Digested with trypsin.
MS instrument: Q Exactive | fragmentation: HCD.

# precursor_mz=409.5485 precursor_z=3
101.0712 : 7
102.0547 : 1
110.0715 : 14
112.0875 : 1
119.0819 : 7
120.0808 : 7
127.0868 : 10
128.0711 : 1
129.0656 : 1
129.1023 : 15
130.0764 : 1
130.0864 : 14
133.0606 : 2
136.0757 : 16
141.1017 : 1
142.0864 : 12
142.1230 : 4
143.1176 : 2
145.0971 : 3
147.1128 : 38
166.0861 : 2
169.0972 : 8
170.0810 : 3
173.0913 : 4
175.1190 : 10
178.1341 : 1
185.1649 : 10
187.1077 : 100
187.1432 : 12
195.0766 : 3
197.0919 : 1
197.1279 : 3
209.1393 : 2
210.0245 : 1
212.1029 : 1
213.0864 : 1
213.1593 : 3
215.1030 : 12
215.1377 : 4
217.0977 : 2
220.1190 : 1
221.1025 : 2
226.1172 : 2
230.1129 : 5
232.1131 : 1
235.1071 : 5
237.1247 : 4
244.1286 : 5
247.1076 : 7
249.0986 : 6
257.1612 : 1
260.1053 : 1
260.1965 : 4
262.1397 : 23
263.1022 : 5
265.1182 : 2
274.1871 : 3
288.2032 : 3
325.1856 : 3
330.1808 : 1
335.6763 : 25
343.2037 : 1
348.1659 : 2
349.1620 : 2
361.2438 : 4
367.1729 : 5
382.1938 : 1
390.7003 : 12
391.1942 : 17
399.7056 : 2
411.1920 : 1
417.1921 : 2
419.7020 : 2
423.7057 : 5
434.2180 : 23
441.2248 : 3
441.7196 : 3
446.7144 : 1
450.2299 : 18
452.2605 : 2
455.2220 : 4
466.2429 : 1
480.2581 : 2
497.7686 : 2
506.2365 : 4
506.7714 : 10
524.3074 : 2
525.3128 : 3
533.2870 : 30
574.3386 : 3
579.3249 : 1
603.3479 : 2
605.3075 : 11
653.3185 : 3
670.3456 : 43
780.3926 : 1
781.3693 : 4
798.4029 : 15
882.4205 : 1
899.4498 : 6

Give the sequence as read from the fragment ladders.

Precursor (3+) at m/z 409.5485: neutral mass 1225.624 Da.

y series, read from the C-terminus, beginning at water plus a proton (19.018):
y1 175.1190: +156.1012 = R
y2 274.1871: +99.0681 = V
y3 434.2180: +160.0309 = C(+57.02)
y4 533.2870: +99.0690 = V
y5 670.3456: +137.0586 = H
y6 798.4029: +128.0573 = Q
y7 899.4498: +101.0469 = T
From the final y ion to the whole peptide (MH+): 327.18 = a stretch of undetermined residues

The steps fix <gap 327.18>TQHVC(cam)VR, where a mass stands for residues that they leave open.

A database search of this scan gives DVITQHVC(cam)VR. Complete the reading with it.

327.18 Da is DVI, whose residues add up to 327.179.
Peptide mass: 1225.624 Da (calculated).

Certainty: 0.99
Assigned peaks:
m/z 187.1077: a2+
m/z 670.3456: y5+
m/z 533.2870: y4+
m/z 335.6763: y5++
m/z 434.2180: y3+
m/z 450.2299: y7++
m/z 391.1942: y6-NH3++
m/z 798.4029: y6+
m/z 110.0715: imm H
m/z 187.1432: int. IT-CO
m/z 215.1030: b2+
m/z 506.7714: y8++
m/z 185.1649: int. VI-CO
m/z 175.1190: y1+
m/z 101.0712: imm Q
m/z 899.4498: y7+
m/z 230.1129: int. TQ
m/z 367.1729: int. TQH
m/z 215.1377: int. IT
m/z 197.1279: int. IT-H2O
m/z 653.3185: y5-NH3+
m/z 213.1593: int. VI
m/z 441.2248: y7-H2O++
m/z 274.1871: y2+
m/z 441.7196: y7-NH3++
m/z 399.7056: y6++
m/z 417.1921: y3-NH3+
m/z 349.1620: int. TQH-H2O
m/z 497.7686: y8-H2O++
m/z 480.2581: int. ITQH
m/z 212.1029: int. TQ-H2O
m/z 260.1053: int. VC(cam)
m/z 257.1612: y2-NH3+
m/z 232.1131: int. VC(cam)-CO
m/z 882.4205: y7-NH3+
m/z 112.0875: imm R-NH3
m/z 466.2429: int. TQHV
m/z 197.0919: b2-H2O+